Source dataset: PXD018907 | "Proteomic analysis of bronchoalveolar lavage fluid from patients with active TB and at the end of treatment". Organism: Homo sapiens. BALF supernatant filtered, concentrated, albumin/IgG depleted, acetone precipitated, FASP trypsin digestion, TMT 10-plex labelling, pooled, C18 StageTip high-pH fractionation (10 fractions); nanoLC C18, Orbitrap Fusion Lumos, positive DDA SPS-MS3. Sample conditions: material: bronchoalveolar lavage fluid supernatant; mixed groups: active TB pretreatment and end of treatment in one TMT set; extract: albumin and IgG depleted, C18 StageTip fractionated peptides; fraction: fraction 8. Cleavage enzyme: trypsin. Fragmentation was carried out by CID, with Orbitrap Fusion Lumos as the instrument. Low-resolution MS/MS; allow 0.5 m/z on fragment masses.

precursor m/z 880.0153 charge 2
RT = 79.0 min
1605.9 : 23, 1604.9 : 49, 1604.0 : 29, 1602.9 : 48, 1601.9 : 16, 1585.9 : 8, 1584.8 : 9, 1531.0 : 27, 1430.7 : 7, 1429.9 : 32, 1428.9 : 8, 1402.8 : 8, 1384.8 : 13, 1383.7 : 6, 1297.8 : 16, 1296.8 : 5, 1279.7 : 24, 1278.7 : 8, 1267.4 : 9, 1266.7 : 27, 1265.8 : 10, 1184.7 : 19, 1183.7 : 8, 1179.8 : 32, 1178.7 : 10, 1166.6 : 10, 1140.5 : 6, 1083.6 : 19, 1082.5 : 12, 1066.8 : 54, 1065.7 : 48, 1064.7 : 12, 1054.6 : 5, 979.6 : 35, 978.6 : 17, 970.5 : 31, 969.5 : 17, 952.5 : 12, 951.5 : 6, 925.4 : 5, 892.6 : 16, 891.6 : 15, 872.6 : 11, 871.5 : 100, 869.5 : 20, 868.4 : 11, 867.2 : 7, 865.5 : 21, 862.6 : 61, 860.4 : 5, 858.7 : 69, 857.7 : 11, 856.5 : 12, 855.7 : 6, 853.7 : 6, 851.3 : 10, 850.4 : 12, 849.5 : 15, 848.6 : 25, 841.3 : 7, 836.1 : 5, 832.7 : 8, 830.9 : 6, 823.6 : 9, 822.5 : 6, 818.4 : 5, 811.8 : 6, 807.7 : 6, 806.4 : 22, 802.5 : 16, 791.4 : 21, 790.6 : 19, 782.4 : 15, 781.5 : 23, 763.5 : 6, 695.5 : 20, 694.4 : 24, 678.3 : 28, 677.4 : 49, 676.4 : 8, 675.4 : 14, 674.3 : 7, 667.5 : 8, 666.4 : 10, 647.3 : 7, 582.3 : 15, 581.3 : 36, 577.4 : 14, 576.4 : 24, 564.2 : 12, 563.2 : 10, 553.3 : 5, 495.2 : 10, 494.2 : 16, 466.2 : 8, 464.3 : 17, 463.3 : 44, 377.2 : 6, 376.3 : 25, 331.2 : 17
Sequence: [+229.1629]-TYSLSSTLTLSK[+229.1629] (prob. 0.99)
Modified residues: a TMT 6/10/11-plex tag on the N-terminus and a TMT 6/10/11-plex tag on K12 | Precursor mass error: -1.1 ppm | Matched intensity: 38% | Observed mass: 1758.016 Da | Termini: one end was not made by the enzyme | Order not fixed by the main ion series: none
Fragment matches:
- 331.2: b1
- 376.3: y1
- 377.2: y1 M+1
- 463.3: y2
- 464.3: y2 M+1
- 494.2: b2
- 553.3: a3
- 563.2: b3-H2O
- 576.4: y3
- 581.3: b3
- 582.3: b3 M+1
- 666.4: a4
- 677.4: y4
- 678.3: y4 M+1
- 694.4: b4
- 763.5: b5-H2O
- 781.5: b5
- 782.4: b5 M+1
- 790.6: y5
- 868.4: b6
- 871.5: parent-H2O^2
- 891.6: y6
- 951.5: b7-H2O
- 969.5: b7
- 978.6: y7
- 1054.6: a8
- 1065.7: y8
- 1082.5: b8
- 1178.7: y9
- 1183.7: b9
- 1265.8: y10
- 1278.7: b10-H2O
- 1296.8: b10
- 1383.7: b11
- 1428.9: y11